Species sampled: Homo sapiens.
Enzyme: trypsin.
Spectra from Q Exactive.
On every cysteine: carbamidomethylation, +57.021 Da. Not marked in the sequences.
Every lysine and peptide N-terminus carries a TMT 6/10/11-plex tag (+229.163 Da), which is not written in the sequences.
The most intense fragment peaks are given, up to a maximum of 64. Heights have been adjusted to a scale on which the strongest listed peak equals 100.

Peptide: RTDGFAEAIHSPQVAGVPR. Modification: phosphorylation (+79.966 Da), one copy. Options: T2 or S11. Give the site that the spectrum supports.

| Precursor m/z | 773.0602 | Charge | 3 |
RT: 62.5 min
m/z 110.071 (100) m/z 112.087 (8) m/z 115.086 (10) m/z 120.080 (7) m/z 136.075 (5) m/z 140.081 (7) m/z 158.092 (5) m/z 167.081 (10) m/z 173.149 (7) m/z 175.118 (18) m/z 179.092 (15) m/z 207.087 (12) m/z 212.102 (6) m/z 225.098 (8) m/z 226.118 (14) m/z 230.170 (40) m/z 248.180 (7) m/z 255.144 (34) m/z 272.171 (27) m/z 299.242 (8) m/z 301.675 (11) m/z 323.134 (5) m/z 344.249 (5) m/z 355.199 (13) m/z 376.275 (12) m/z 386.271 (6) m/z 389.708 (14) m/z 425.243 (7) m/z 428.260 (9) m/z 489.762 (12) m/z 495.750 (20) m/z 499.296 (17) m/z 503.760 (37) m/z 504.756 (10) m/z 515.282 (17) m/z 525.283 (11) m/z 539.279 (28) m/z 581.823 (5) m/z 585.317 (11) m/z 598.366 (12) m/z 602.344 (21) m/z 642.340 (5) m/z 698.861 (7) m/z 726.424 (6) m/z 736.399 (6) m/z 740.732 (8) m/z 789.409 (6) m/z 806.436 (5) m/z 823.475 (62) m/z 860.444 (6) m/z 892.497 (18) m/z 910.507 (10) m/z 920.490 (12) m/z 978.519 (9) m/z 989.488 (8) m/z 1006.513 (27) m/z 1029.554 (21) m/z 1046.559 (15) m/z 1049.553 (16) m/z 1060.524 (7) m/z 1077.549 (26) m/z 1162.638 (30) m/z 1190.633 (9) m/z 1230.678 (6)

The peptide is RTDGFAEAIHS[Phospho]PQVAGVPR; the site is S11. On the basis of b7^2 at 503.760, b8^2 at 539.279 and b7 at 1006.513, the site that fits is S11, not T2.

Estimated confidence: 0.99
Fragment assignments:
* 110.07 = Imm-H
* 112.09 = Imm-R-17
* 120.08 = Imm-F
* 158.09 = y1-17
* 175.12 = y1
* 226.12 = int(PQ)
* 230.17 = cleaved tag
* 255.14 = y2-17
* 272.17 = y2
* 301.68 = b3^2
* 355.20 = y7-17^2
* 386.27 = b1
* 428.26 = y4
* 499.30 = y5
* 503.76 = b7^2
* 515.28 = y10-98^2
* 539.28 = b8^2
* 585.32 = b3-17
* 598.37 = y6
* 602.34 = b3
* 642.34 = b4-17
* 698.86 = b11-98^2
* 726.42 = y7
* 789.41 = b5-17
* 806.44 = b5
* 823.48 = y8
* 860.44 = b6-17
* 892.50 = y9-98
* 978.52 = a7
* 989.49 = b7-17
* 1006.51 = b7
* 1029.55 = y10-98
* 1049.55 = a8
* 1060.52 = b8-17
* 1077.55 = b8
* 1162.64 = a9
* 1190.63 = b9